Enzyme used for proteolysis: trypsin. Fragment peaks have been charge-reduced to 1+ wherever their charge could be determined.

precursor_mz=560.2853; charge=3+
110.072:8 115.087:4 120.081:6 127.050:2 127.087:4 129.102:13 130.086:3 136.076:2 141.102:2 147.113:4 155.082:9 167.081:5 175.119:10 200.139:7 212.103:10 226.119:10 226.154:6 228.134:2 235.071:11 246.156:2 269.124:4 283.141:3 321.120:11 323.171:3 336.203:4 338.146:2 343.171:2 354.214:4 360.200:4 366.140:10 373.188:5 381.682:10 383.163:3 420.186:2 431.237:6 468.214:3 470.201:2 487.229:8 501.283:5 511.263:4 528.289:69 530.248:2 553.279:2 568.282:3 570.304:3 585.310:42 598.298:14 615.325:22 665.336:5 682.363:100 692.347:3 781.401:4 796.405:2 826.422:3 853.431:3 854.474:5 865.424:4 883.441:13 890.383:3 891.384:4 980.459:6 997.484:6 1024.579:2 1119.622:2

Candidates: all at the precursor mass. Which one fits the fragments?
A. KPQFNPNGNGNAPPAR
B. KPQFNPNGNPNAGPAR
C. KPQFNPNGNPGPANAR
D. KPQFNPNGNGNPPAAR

Selected: C, KPQFNPNGNPGPANAR. Matches among the b and y ions: 12 for A, 13 for B, 16 for C and 12 for D.

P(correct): 99%
What each peak is: 682.36 y7; 528.29 y5; 585.31 y6; 615.33 b5; 598.30 b5-NH3; 883.44 b8; 226.12 int(PQ); 175.12 y1; 212.10 int(NP); 155.08 int(PG); 487.23 int(PQFN); 997.48 b9; 431.24 y4; 980.46 b9-NH3; 226.15 b2; 120.08 imm. F; 665.34 y7-NH3; 501.28 b4; 373.19 int(PQF); 127.09 int(PG-CO); 511.26 y5-NH3; 865.42 b8-H2O; 269.12 int(PNG); 336.20 b3-H2O; 360.20 y3; 354.21 b3; 568.28 y6-NH3; 826.42 b7; 323.17 int(PGPA); 283.14 int(PAN); 853.43 y9; 246.16 y2; 796.41 y8; 343.17 y3-NH3